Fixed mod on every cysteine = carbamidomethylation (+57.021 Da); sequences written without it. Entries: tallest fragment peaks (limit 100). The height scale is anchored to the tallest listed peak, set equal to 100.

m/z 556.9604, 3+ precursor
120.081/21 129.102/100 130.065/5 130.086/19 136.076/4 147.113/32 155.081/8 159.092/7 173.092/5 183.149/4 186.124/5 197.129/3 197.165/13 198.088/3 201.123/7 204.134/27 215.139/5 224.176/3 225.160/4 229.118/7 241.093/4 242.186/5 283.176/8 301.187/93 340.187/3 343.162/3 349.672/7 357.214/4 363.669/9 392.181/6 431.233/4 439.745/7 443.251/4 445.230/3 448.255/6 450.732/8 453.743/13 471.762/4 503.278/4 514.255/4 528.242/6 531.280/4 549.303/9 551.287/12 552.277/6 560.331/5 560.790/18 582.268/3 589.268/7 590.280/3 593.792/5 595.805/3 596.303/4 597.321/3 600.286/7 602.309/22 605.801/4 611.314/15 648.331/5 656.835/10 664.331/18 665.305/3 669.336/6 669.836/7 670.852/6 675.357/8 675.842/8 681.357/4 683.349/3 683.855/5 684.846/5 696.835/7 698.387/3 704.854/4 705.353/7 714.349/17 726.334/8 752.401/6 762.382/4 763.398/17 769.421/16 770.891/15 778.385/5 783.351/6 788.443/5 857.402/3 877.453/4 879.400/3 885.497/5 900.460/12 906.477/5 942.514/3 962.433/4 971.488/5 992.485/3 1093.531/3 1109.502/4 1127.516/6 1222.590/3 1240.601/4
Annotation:
y1 +K 147.11
y2 +G 204.13
y3 +P 301.19
y4 +F 448.26
y5 +T 549.30
y6 +D 664.33
y7 +V 763.40
y8 +H 900.46
y8++ 450.73
y9 +A 971.49
y12++ +LNN 656.84
y13++ +D 714.35
y14++ +L 770.89
b2 +KL 242.19
b3 +D 357.21
b6 +LNN 698.39
b7 +A 769.42
b8 +H 906.48
b8++ 453.74
b9++ +V 503.28
b10++ +D 560.79
b11++ +T 611.31
b12++ +F 684.85
y1-H2O 129.10
y1-NH3 130.09
y2-H2O 186.12
y3-H2O 283.18
y4-NH3 431.23
y14-NH3++ 762.38
b2-H2O 224.18
b2-NH3 225.16
b3-NH3 340.19
b6-NH3 681.36
b7-NH3 752.40
b8-NH3++ 445.23
b10-NH3++ 552.28
b11-H2O++ 602.31
b12-H2O++ 675.84
precursor-NH3+++ 551.29
internal PG 155.08
internal LD-CO 201.12
internal LD 229.12
internal DLN 343.16
imm(F) 120.08
Peptide call: KLDLNNAHVDTFPGK - 99%
Modified residues: none; Chemical formula: C74H117N21O23; Calculated monoisotopic mass: 1667.8631 Da; Bonds covered: 12 of 14; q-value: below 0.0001; Species: Trichoplusia ni

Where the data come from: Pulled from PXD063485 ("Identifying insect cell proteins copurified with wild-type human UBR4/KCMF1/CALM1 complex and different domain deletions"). Origin (species): Trichoplusia ni. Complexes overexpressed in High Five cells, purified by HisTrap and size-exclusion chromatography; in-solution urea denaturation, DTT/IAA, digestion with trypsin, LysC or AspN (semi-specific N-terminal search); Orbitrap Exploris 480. Enzyme: trypsin. Spectra were acquired by HCD fragmentation; the instrument was Orbitrap Exploris 480.